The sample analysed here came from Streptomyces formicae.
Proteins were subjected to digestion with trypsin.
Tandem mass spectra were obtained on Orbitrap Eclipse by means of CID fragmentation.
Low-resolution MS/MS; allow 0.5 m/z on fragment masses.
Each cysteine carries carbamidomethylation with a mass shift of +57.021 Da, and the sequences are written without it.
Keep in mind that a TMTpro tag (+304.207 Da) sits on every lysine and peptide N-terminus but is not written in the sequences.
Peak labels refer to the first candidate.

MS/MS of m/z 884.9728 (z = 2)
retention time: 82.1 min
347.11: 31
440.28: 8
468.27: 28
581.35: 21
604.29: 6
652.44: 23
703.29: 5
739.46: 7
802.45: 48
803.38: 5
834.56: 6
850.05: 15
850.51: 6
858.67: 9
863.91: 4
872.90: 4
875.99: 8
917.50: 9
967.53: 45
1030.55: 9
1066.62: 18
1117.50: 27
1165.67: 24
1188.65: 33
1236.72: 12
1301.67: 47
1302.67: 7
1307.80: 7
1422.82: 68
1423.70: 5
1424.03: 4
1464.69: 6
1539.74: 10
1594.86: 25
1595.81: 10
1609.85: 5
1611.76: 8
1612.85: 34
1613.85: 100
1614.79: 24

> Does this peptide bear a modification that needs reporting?
No, none.

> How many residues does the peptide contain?
Its length is 14 residues.

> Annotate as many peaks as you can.
- y3, 347.11
- a1, 440.28
- b1, 468.27
- b2, 581.35
- y6, 604.29
- b3, 652.44
- y7, 703.29
- b4, 739.46
- y8, 802.45
- y8 isotope, 803.38
- b5-H2O, 834.56
- p-H2O++, 875.99
- y9, 917.50
- b6, 967.53
- y10, 1030.55
- b7, 1066.62
- y11, 1117.50
- b8, 1165.67
- y12, 1188.65
- b9, 1236.72
- y13, 1301.67
- y13 isotope, 1302.67
- b10, 1307.80
- b11, 1422.82
- b11 isotope, 1423.70
- b13, 1594.86
- b13 isotope, 1595.81

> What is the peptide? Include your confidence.
YLASLDVVAADGDR - 99%

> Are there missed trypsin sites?
No site was missed.

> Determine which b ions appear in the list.
b1, b2, b3, b4, b6, b7, b8, b9, b10, b11 and b13.

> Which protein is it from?
O-methyltransferase (KY5_8024, A0A291QN97), residues 301 to 314.

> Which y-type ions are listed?
y3, y6, y7, y8, y9, y10, y11, y12 and y13.